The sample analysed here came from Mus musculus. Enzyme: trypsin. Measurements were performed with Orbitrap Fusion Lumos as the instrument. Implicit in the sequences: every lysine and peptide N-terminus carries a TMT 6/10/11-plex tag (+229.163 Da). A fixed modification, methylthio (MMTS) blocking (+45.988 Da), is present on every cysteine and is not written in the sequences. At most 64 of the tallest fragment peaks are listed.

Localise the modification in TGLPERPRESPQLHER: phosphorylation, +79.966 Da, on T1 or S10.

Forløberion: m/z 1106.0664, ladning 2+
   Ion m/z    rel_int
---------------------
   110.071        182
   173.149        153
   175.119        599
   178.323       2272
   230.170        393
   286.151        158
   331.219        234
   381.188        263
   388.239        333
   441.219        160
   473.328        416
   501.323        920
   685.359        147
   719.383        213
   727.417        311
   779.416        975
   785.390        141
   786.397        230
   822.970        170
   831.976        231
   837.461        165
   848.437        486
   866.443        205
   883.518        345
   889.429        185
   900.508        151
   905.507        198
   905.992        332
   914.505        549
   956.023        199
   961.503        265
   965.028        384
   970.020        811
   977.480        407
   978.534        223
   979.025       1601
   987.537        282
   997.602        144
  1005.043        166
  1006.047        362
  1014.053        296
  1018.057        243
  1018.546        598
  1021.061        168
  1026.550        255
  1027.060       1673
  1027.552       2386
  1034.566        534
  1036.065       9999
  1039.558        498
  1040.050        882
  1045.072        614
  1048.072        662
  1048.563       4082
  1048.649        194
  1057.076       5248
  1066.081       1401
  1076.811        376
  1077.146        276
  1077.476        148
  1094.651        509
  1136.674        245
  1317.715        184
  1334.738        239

The modification is placed on S10, which gives TGLPERPRES(ph)PQLHER. S10 fits b2 at 388.239, b3 at 501.323 and b6 at 883.518; the alternative, T1, fails to.

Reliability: 99%
Fragment assignments:
110.07: immonium H
175.12: y1
230.17: cleaved tag
286.15: y2-H2O
331.22: b1
388.24: b2
441.22: y3
473.33: a3
501.32: b3
727.42: b5
779.42: y6
848.44: y7-H3PO4
883.52: b6
905.51: b14-H3PO4 2+
970.02: b15-H3PO4 2+
977.48: y8-H3PO4
1057.08: precursor-H3PO4 2+
1136.67: b8
1334.74: b10-H3PO4